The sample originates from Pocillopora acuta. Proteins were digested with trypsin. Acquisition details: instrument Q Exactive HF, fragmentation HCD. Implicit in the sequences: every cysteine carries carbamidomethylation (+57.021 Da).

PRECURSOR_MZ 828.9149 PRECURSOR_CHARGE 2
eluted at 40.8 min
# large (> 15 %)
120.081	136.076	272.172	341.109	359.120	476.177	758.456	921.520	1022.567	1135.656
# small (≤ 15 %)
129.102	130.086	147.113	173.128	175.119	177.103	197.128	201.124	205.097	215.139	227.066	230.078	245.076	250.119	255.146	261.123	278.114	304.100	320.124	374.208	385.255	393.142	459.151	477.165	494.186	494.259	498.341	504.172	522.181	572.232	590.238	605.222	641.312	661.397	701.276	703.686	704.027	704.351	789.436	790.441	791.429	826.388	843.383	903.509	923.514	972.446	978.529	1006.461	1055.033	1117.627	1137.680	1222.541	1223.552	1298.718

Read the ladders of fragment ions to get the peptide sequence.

The precursor ion at m/z 828.9149 carries charge 2+, so its neutral mass is 1655.815 Da.

y series read C-terminus first; origin at water plus a proton (19.018):
y1 175.119: +156.101 = R
y2 272.172: +97.053 = P
y3 385.255: +113.083 = L/I
y4 498.341: +113.086 = L/I
y5 661.397: +163.056 = Y
y6 758.456: +97.059 = P
y7 921.520: +163.064 = Y
y8 1022.567: +101.047 = T
y9 1135.656: +113.089 = L/I
y10 1298.718: +163.062 = Y
Last y -> MH+ (whole peptide): 358.10 = residues left unassigned

From the N-terminus, the b series, with one proton (1.007) as its origin:
b2 245.076: +244.069 = a mass that would fit D + E, or M(+15.99) + P
b3 359.120: +114.044 = N
b4 522.181: +163.061 = Y

So far the sequence reads (244.069 Da)NYLTYPYLLPR, with masses in place of the unread parts. Read L as L or I.

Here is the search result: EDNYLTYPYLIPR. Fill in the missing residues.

The gap of 244.069 is ED, calculated 244.070.
Total: 1655.820 Da calculated, 1655.815 Da from the precursor.

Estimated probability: 0.99
Interpreted peaks: 136.076 (immonium Y) | 175.119 (y1) | 197.128 (int(LT-H2O)) | 215.139 (int(LT)) | 227.066 (b2-H2O) | 230.078 (int(DN)) | 245.076 (b2) | 250.119 (int(NY-CO)) | 255.146 (y2-NH3) | 261.123 (int(YP)) | 272.172 (y2) | 278.114 (int(NY)) | 341.109 (b3-H2O) | 359.120 (b3) | 374.208 (int(PYL)) | 385.255 (y3) | 393.142 (int(DNY)) | 494.186 (a4) | 498.341 (y4) | 504.172 (b4-H2O) | 522.181 (b4) | 661.397 (y5) | 758.456 (y6) | 921.520 (y7) | 1022.567 (y8) | 1135.656 (y9) | 1298.718 (y10)